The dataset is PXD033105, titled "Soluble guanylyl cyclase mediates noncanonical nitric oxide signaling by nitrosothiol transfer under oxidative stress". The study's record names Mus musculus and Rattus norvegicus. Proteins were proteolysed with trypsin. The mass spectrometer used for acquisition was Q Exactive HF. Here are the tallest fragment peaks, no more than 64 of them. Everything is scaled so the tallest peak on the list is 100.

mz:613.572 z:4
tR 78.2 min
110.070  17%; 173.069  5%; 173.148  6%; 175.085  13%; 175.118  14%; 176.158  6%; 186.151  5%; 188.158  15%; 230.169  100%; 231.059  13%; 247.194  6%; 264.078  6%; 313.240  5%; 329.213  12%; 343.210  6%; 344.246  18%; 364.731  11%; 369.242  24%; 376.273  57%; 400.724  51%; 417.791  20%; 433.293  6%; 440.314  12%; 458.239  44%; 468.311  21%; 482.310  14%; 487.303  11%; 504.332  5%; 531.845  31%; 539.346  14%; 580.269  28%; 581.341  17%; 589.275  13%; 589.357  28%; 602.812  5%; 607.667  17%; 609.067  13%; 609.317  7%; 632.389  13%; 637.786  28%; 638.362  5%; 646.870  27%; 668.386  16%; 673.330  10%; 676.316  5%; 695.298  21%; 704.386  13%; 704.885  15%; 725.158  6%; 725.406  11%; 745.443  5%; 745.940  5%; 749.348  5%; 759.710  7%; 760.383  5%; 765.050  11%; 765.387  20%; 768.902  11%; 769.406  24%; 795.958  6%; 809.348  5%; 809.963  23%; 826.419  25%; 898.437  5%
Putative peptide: (+229.16)-RVAEDDEDDDVETK(+229.16)K(+229.16)
Posterior probability: 99%
Molecular formula: C94[13C]12H174N23[15N]3O39; Explained intensity: 61%; Cleavages seen: 10 of 14; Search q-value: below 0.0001; Stretches of unproven order: R1-E4, T13-K14
Labelled peaks:
110.070  17% ?; 173.069  5% ?; 173.148  6% ?; 175.085  13% ?; 175.118  14% ?; 176.158  6% ?; 186.151  5% ?; 188.158  15% ?; 230.169  100% whole tag; 231.059  13% int DD; 247.194  6% ?; 264.078  6% ?; 313.240  5% ?; 329.213  12% ?; 343.210  6% b4++; 344.246  18% ?; 364.731  11% ?; 369.242  24% ?; 376.273  57% y1; 400.724  51% b5++; 417.791  20% y3++; 433.293  6% ?; 440.314  12% ?; 458.239  44% b6++; 468.311  21% b2-NH3; 482.310  14% y4++; 487.303  11% ?; 504.332  5% ?; 531.845  31% y5++; 539.346  14% b3-NH3; 580.269  28% b8++; 581.341  17% ?; 589.275  13% ?; 589.357  28% y6++; 602.812  5% ?; 607.667  17% ?; 609.067  13% parent-H2O++++; 609.317  7% parent-NH3++++; 632.389  13% ?; 637.786  28% b9++; 638.362  5% y7-NH3++; 646.870  27% y7++; 668.386  16% b4-NH3; 673.330  10% ?; 676.316  5% ?; 695.298  21% b10++; 704.386  13% y8++; 704.885  15% y8++ 13C; 725.158  6% ?; 725.406  11% ?; 745.443  5% ?; 745.940  5% ?; 749.348  5% ?; 759.710  7% ?; 760.383  5% y9-NH3++; 765.050  11% ?; 765.387  20% ?; 768.902  11% y9++; 769.406  24% ?; 795.958  6% ?; 809.348  5% b12++; 809.963  23% ?; 826.419  25% y10++; 898.437  5% b6-NH3